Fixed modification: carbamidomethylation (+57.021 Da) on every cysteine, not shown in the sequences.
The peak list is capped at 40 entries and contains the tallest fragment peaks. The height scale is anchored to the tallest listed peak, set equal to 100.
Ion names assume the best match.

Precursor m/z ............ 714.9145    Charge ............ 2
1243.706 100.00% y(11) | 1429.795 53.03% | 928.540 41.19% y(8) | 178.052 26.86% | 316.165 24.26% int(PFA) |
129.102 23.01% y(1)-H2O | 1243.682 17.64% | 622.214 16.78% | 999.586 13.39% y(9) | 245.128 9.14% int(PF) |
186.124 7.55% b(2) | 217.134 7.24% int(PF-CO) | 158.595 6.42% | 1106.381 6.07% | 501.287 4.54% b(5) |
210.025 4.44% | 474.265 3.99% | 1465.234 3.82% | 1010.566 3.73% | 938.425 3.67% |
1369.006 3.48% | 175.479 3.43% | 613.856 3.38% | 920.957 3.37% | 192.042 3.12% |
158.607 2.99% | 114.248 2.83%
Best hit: GKPFAPLLEKNSK
Reliability: 0.90
Could also be: -
Modified residues: none
Formula: C66H109N17O18
Intensity explained: 58%
Bond coverage: 3 of 12
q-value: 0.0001
Observed mass: 1427.814 Da

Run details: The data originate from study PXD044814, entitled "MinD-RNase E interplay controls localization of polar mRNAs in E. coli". Taxonomy: Escherichia coli. Recorded for this sample: strain: chi1488 (minicell-producing); material: minicells (cell poles); extract: anti-GFP pull-down of MS2-GFP-bound RNA, on-bead tryptic digest. Cleaved with trypsin. Measured on Q Exactive Plus. Fragments with a clear isotope pattern were recalculated as singly charged ions.